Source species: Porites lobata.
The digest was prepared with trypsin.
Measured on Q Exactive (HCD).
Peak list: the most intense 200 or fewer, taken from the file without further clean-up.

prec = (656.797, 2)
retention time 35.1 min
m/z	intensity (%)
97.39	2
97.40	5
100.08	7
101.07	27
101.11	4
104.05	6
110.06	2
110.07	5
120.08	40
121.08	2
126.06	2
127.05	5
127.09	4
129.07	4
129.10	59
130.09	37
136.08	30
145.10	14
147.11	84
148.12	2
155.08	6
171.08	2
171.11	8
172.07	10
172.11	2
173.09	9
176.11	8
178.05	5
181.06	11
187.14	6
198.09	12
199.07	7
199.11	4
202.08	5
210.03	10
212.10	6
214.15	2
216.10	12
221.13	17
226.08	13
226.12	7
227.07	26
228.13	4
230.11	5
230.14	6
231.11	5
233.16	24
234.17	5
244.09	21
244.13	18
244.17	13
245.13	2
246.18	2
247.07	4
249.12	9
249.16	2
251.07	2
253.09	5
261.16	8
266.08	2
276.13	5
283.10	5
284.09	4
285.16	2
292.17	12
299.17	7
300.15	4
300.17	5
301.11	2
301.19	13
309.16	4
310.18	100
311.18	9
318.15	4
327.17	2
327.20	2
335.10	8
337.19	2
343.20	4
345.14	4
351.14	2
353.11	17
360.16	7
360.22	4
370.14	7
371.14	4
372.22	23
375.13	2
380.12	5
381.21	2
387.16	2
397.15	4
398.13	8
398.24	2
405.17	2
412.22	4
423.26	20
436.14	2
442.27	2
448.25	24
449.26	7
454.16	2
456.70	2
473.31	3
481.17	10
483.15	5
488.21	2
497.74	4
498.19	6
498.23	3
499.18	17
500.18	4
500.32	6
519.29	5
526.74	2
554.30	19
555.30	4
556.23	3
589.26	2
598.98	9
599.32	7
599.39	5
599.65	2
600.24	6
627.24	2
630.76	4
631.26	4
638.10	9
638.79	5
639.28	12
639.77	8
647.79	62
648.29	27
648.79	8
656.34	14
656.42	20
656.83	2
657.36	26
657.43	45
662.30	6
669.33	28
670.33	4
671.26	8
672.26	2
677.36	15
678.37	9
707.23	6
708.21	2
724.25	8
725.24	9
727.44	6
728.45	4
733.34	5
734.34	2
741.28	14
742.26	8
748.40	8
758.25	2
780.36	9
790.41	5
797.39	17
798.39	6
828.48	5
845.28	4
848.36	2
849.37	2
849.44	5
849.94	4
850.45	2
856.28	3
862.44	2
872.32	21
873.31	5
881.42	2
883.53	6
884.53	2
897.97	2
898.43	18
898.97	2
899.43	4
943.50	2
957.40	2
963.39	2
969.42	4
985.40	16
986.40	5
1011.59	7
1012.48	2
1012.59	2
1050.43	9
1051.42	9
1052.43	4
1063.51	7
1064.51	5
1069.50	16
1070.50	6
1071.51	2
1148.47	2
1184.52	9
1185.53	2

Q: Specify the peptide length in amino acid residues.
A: It contains 11 residues.

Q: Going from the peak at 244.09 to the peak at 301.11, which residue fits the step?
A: A gap of 57.02 fits glycine (G), residue mass 57.02.

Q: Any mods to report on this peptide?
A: Nope.

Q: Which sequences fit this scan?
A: {"QDGNTQDMIYK": 0.99}

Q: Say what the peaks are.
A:
y1 +K	147.11
y2 +Y	310.18
y3 +I	423.26
y4 +M	554.30
y5 +D	669.33
y6 +Q	797.39
y7 +T	898.43
y8 +N	1012.48
y9 +G	1069.50
y10 +D	1184.52
b2 +QD	244.09
b3 +G	301.11
y1-H2O	129.10
y1-NH3	130.09
y2-H2O	292.17
y6-NH3	780.36
y8-H2O++	497.74
y8-NH3++	498.23
y9-NH3++	526.74
b2-H2O	226.08
b2-NH3	227.07
b3-H2O	283.10
b3-NH3	284.09
b4-H2O	397.15
b4-NH3	398.13
b5-H2O	498.19
b5-NH3	499.18
b6-NH3	627.24
b7-H2O	741.28
b7-NH3	742.26
b8-H2O	872.32
b8-NH3	873.31
b9-H2O	985.40
b10-H2O	1148.47
a1	101.07
a2	216.10
prec-H2O++	647.79
int. GN	172.07
int. TQ-H2O	212.10
int. TQ	230.11
int. MI	245.13
int. DM	247.07
int. TQD	345.14
int. DMI	360.16
int. QDM	375.13
int. QDMI	488.21
imm. K	101.11
imm. M	104.05
imm. Y	136.08
y1 M+1	148.12
y2 M+1	311.18
b5-NH3 M+1	500.18
y4 M+1	555.30
prec-H2O++ M+1	648.29
prec-H2O++ M+2	648.79
y5 M+1	670.33
y6 M+1	798.39
y7 M+1	899.43
b9-H2O M+1	986.40
y9 M+1	1070.50
y9 M+2	1071.51
y10 M+1	1185.53
Probably mixed in: FTSNNAGTAPGFK, charge 2, m/z 656.32; its peaks: b2 249.12, y4 448.25, y5 519.29, y7 677.36, y8 748.40, y9 862.44, y11 1063.51